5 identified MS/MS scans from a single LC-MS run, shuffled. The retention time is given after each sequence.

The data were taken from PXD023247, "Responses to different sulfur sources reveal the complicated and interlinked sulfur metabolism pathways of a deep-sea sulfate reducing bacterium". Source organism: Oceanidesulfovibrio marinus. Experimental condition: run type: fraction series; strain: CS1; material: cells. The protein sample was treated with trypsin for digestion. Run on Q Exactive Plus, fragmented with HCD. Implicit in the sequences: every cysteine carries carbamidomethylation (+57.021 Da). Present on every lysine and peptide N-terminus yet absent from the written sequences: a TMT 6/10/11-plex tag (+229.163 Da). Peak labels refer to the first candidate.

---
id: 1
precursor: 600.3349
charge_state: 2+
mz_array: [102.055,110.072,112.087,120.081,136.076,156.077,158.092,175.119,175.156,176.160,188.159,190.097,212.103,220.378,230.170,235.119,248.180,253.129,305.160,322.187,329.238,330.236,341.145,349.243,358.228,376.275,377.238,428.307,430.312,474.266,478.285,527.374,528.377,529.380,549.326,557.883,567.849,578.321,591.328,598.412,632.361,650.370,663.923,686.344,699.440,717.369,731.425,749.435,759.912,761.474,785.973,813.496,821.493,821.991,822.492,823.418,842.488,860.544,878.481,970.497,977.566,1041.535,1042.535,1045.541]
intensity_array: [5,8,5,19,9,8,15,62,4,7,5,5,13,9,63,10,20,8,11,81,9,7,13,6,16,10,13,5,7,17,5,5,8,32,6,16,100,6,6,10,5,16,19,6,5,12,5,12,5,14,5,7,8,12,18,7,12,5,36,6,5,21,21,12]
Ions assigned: Imm-E = 102.055; Imm-R-NH3 = 112.087; Imm-F = 120.081; y1-NH3 = 158.092; y1 = 175.119; intact tag = 230.170; y2-NH3 = 305.160; y2 = 322.187; a1 = 349.243; b1 = 377.238; b2 = 478.285; b3 = 549.326; precursor-H2O++ = 591.328; b4-H2O = 632.361; b4 = 650.370; b5-H2O = 731.425; b5 = 749.435; b6 = 878.481
Candidates, best first:
1) FTATVEFR (confidence 0.99)
RT: 36.1 min

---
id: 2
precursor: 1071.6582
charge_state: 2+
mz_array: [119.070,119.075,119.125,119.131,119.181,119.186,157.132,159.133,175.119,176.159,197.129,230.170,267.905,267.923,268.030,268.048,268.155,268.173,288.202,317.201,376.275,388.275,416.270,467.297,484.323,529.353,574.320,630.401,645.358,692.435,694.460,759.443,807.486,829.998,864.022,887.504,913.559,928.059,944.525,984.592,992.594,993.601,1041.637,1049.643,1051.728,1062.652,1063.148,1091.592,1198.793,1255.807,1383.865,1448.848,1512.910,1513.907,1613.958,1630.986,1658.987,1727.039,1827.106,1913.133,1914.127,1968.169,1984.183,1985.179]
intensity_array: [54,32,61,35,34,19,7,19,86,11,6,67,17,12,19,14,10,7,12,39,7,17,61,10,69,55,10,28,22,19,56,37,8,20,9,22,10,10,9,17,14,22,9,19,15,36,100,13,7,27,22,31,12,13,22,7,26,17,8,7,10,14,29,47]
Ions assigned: y1 = 175.119; internal-PV = 197.129; intact tag = 230.170; y2 = 288.202; b1 = 317.201; a2 = 388.275; b2 = 416.270; y4-NH3 = 467.297; y4 = 484.323; b3 = 529.353; b4 = 630.401; y10++ = 692.435; y6 = 694.460; b5 = 759.443; y12++ = 807.486; b11++ = 829.998; y13++ = 864.022; b6 = 887.504; y14++ = 913.559; b13++ = 928.059; b7 = 944.525; b14++ = 984.592; precursor-H2O++ = 1062.652; precursor-NH3++ = 1063.148; b8 = 1091.592; y8 = 1198.793; y9 = 1255.807; y10 = 1383.865; b9 = 1448.848; y11 = 1512.910; y11 isotope = 1513.907; y12 = 1613.958; a11 = 1630.986; b11 = 1658.987; y13 = 1727.039
Candidates, best first:
1) SVLTEQGFKPIPVLR (confidence 0.99)
RT: 46.6 min

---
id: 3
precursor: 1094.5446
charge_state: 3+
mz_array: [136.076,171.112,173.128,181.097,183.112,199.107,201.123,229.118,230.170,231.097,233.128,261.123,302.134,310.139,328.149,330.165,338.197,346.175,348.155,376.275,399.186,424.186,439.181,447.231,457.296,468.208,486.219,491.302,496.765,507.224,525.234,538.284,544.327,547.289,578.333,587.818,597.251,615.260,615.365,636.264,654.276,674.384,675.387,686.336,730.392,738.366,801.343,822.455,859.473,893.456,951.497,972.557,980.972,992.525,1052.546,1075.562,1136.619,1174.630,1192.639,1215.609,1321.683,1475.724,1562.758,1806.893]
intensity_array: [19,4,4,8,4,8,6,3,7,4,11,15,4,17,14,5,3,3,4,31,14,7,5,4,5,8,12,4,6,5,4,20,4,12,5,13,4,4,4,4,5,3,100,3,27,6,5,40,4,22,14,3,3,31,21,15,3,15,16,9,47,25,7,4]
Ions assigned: Imm-Y = 136.076; internal-PT-CO = 171.112; internal-LS-CO = 173.128; internal-PT-H2O = 181.097; internal-LS-H2O = 183.112; internal-PT = 199.107; internal-LS = 201.123; internal-VE = 229.118; intact tag = 230.170; internal-TE = 231.097; internal-PY-CO = 233.128; internal-PY = 261.123; internal-TEA = 302.134; internal-EPT-H2O = 310.139; internal-EPT = 328.149; internal-TVE = 330.165; y4++ = 338.197; internal-SPY = 348.155; y1 = 376.275; internal-PTEA = 399.186; internal-PYY = 424.186; b2 = 457.296; internal-PTEAS = 486.219; y2 = 491.302; internal-PYYT = 525.234; b3 = 544.327; y3 = 578.333; b4 = 615.365; internal-PYYTE = 654.276; y4 = 675.387; b5 = 730.392; y10++ = 738.366; internal-PYYTEF = 801.343; y5 = 822.455; b6 = 893.456; y6 = 951.497; y15++ = 980.972; b7 = 992.525; y7 = 1052.546; b8-H2O = 1075.562; b9-H2O = 1174.630; b9 = 1192.639; y8 = 1215.609; b10 = 1321.683; y10 = 1475.724; y11 = 1562.758; b15 = 1806.893
Candidates, best first:
1) NLSADYVTVEPTEASPYYTEFPSDK (confidence 0.99)
RT: 47.1 min

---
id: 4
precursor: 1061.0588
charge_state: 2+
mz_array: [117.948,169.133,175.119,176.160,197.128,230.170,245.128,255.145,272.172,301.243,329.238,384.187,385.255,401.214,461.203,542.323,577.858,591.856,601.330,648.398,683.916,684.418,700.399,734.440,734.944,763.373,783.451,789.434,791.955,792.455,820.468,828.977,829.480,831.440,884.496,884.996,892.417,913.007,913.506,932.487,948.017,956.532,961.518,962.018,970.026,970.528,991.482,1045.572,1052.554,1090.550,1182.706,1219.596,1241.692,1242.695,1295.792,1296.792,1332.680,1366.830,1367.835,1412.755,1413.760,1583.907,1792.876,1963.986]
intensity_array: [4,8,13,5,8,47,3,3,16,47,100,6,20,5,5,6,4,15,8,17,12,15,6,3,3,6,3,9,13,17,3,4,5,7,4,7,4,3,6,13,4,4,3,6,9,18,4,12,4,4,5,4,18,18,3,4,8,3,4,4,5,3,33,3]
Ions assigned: y1 = 175.119; intact tag = 230.170; a1 = 301.243; b1 = 329.238; y3-NH3 = 384.187; y3 = 401.214; internal-PFTD = 461.203; y6 = 763.373; b5 = 789.434; y7 = 892.417; y8 = 991.482; y9 = 1090.550; y10 = 1219.596; y11 = 1332.680; y15 = 1792.876
Candidates, best first:
1) VPFTDIEVVEFSQPER (confidence 0.95)
RT: 53.2 min

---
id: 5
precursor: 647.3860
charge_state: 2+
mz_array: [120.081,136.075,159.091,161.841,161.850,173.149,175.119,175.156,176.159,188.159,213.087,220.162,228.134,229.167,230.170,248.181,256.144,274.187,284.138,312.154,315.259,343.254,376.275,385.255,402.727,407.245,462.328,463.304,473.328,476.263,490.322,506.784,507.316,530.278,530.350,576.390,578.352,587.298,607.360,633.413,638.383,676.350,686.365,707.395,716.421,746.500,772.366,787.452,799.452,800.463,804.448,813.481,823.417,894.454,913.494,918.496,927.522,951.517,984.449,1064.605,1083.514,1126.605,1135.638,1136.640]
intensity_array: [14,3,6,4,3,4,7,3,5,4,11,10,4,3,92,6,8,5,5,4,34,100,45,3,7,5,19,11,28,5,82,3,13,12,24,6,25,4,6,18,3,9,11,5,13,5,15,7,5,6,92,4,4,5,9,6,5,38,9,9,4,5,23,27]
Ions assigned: Imm-F = 120.081; intact tag = 230.170; a1 = 315.259; b1 = 343.254; y1 = 376.275; y5++ = 402.727; a2 = 462.328; y6++ = 476.263; b2 = 490.322; y2 = 507.316; y3 = 578.352; precursor-H2O++ = 638.383; y4 = 707.395; b4 = 716.421; b5 = 787.452; y5 = 804.448; b6 = 918.496; y6 = 951.517
Candidates, best first:
1) LFPEAMK (confidence 0.99)
Another precursor seems to contribute: ESPNDPDVLIGISK, charge 3, m/z 648.03; its peaks: y2 = 463.304; y3 = 576.390; y4 = 633.413; y5 = 746.500; b5 = 772.366; b7 = 984.449; b8 = 1083.514
RT: 43.0 min